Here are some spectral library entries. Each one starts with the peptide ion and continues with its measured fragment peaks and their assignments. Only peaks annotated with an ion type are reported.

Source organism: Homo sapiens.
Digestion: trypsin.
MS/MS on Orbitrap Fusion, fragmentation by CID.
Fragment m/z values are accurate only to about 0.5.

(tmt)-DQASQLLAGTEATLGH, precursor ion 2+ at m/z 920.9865
BEGIN PEAKS
427.19 (rel. int. 25) = y4
498.26 (rel. int. 20) = y5
785.33 (rel. int. 41) = y8
856.34 (rel. int. 55) = y9
857.42 (rel. int. 32) = y9 isotope
872.41 (rel. int. 66) = b6
969.48 (rel. int. 24) = y10
985.48 (rel. int. 87) = b7
1056.52 (rel. int. 86) = b8
1113.43 (rel. int. 23) = b9
1214.63 (rel. int. 27) = b10
1343.65 (rel. int. 29) = b11
1414.71 (rel. int. 31) = b12
1497.71 (rel. int. 21) = b13-H2O
1498.73 (rel. int. 23) = b13-NH3
1515.73 (rel. int. 21) = b13
1610.70 (rel. int. 17) = b14-H2O
1611.78 (rel. int. 100) = b14-NH3
1612.67 (rel. int. 19) = b14-NH3 isotope
1685.79 (rel. int. 31) = b15
END PEAKS
Confidence in the match: 99%

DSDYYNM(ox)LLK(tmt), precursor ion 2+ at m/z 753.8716
BEGIN PEAKS
318.03 (rel. int. 6) = b3
376.23 (rel. int. 100) = y1
377.13 (rel. int. 4) = y1 isotope
453.10 (rel. int. 9) = a4
481.09 (rel. int. 8) = b4
489.33 (rel. int. 66) = y2
513.78 (rel. int. 7) = y6++
595.35 (rel. int. 23) = y7++
602.43 (rel. int. 30) = y3
616.20 (rel. int. 5) = a5
626.20 (rel. int. 7) = b5-H2O
644.12 (rel. int. 32) = b5
645.05 (rel. int. 4) = b5 isotope
652.82 (rel. int. 11) = y8++
744.94 (rel. int. 36) = precursor-H2O++
749.40 (rel. int. 4) = y4
863.47 (rel. int. 54) = y5
864.45 (rel. int. 6) = y5 isotope
887.34 (rel. int. 7) = b7-H2O
888.23 (rel. int. 10) = b7-NH3
905.29 (rel. int. 14) = b7
1000.32 (rel. int. 7) = b8-H2O
1001.41 (rel. int. 12) = b8-NH3
1018.31 (rel. int. 29) = b8
1026.52 (rel. int. 37) = y6
1103.38 (rel. int. 4) = a9
1113.43 (rel. int. 15) = b9-H2O
1114.41 (rel. int. 17) = b9-NH3
1131.43 (rel. int. 69) = b9
1132.48 (rel. int. 10) = b9 isotope
END PEAKS
Confidence in the match: 99%